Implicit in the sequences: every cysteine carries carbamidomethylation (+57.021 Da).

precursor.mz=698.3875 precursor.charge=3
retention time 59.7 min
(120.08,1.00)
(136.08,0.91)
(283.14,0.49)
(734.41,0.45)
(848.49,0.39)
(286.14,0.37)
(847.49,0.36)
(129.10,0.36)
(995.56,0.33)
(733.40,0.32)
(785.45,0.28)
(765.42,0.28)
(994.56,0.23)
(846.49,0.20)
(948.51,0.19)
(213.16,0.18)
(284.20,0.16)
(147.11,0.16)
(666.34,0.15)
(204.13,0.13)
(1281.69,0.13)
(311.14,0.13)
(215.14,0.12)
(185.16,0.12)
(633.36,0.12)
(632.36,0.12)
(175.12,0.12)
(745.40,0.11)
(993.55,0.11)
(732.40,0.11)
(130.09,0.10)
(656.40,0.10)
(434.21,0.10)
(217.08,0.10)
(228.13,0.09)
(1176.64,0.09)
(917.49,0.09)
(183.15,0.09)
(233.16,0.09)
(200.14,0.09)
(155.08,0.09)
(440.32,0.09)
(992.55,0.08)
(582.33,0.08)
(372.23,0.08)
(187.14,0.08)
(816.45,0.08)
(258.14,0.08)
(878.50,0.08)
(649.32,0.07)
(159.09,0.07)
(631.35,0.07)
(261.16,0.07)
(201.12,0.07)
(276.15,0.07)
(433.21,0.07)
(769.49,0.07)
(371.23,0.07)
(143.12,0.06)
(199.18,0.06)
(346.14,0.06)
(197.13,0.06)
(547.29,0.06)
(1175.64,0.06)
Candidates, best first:
#1 KVVISELSGTSNLVNYLEK	high, 99%
Elemental formula: C93H157N23O31
Matched intensity: 25%
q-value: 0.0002
Observed mass: 2092.141 Da
Assigned peaks: y1 = 147.11, y2 = 276.15, y5 = 666.34, y6 = 765.42, y7 = 878.50, y8 = 992.55, b4 = 440.32, b6 = 656.40, b7 = 769.49, y1-H2O = 129.10, y1-NH3 = 130.09, y2-H2O = 258.14, y3-H2O = 371.23, y5-NH3 = 649.32, immonium Y = 136.08

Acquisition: Sample conditions: organism: Metallosphaera javensis; material: whole cells; treatment: none (host monoculture). The protease used was trypsin. The peptide ions were fragmented by HCD; the mass spectrometer was Orbitrap Exploris 480.